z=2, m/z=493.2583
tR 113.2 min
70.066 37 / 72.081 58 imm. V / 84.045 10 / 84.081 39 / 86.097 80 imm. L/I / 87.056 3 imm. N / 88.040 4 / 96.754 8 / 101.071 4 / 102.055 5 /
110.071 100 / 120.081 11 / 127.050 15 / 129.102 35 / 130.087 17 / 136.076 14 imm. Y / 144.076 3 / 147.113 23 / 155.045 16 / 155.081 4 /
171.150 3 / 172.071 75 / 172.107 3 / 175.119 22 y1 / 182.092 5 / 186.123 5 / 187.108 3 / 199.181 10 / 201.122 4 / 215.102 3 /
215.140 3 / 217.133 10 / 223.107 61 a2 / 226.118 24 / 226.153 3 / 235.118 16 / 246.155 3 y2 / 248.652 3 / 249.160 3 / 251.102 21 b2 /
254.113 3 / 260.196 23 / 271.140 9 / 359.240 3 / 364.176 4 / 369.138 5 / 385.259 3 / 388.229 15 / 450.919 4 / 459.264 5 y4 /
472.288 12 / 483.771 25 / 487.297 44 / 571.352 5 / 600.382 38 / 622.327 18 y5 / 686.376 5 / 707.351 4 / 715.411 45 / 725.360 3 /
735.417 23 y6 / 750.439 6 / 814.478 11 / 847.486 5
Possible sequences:
1. SYLYNVAR, 0.98
Formula: C45H68N12O13 | Calculated mass: 984.5029 Da | Mass error: -0.8 ppm | Bond coverage: 5 of 7
Probably mixed in: GNVDIVNVR, 2+, precursor 493.28. Ions: b2 172.071, b3 271.140, y3 388.229, y4 487.297, y5 600.382, y6 715.411, y7 814.478

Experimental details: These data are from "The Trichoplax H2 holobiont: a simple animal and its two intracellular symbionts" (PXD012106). Source species: Trichoplax sp. H2. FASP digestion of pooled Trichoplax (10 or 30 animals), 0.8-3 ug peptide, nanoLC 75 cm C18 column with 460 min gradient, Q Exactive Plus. The sample: material: whole animals. The protease used was trypsin. Fragmentation method: HCD.